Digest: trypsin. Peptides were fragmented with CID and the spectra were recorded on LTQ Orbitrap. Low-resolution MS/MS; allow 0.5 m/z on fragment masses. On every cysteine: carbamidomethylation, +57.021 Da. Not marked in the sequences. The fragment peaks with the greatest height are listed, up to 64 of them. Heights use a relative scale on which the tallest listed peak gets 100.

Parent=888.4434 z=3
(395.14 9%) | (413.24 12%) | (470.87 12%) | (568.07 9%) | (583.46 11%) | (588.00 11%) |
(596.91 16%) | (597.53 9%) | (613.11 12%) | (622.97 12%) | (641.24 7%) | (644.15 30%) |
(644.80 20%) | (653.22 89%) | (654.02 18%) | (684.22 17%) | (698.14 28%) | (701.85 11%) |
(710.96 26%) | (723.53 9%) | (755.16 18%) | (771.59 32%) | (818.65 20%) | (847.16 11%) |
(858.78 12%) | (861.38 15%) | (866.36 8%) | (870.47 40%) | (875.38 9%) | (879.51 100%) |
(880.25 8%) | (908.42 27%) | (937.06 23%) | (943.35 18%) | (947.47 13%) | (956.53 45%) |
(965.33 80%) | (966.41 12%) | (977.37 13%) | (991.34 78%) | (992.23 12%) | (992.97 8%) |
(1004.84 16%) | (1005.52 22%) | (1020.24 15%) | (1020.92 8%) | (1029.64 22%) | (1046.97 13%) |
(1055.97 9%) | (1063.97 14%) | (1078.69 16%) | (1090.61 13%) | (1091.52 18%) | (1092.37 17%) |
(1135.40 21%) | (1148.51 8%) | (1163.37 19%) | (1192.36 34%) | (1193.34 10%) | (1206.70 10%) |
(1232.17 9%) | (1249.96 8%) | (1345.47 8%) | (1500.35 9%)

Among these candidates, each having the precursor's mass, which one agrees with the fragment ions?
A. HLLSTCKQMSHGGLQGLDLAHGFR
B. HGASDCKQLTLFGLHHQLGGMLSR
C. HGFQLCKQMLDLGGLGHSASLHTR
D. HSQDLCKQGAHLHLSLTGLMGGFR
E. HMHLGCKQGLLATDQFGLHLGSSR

Option C. The b and y ions that match come to 1 for A, 5 for B, 14 for C, 3 for D and 4 for E.

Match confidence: 99%
Annotated peaks:
ion	m/z
y3-H2O	395.14
y3	413.24
y12²⁺	596.91
y5	613.11
y18³⁺	641.24
y13²⁺	653.22
y6	684.22
y14²⁺	710.96
y7	771.59
y8	908.42
y9	965.33
y9 iso1	966.41
y11	1135.40
y12	1192.36
y12 iso1	1193.34